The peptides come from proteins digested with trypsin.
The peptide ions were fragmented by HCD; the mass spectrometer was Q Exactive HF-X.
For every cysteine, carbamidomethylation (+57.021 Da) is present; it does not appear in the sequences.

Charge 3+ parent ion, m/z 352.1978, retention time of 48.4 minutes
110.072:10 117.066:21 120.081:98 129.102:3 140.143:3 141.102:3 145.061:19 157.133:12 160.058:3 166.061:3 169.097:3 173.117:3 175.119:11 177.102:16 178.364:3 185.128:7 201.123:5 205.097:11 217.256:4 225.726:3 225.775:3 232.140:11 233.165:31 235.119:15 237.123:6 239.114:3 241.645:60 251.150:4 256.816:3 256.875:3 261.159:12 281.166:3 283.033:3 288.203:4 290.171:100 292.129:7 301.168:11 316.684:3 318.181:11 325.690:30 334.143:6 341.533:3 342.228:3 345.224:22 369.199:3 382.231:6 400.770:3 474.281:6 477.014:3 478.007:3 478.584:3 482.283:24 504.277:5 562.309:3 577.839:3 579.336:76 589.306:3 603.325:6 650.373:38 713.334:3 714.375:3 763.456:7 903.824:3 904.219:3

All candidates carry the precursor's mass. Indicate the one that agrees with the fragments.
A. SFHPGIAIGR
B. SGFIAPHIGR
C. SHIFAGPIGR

SGFIAPHIGR (B). Count the b and y ions that match: 4 for A, 14 for B and 4 for C.

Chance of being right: 99%
Identified fragments: 110.07 -> imm. H, 117.07 -> a2, 120.08 -> imm. F, 141.10 -> internal-AP-CO, 145.06 -> b2, 157.13 -> internal-IA-CO, 169.10 -> internal-AP, 173.12 -> y3++, 175.12 -> y1, 177.10 -> internal-GF-CO, 185.13 -> internal-IA, 205.10 -> internal-GF, 232.14 -> y2, 233.17 -> internal-FI-CO, 235.12 -> internal-PH, 241.65 -> y4++, 251.15 -> internal-HI, 261.16 -> internal-FI, 290.17 -> y5++, 292.13 -> b3, 318.18 -> internal-GFI, 325.69 -> y6++, 345.22 -> y3, 382.23 -> y7++, 482.28 -> y4, 562.31 -> y5-NH3, 579.34 -> y5, 650.37 -> y6, 763.46 -> y7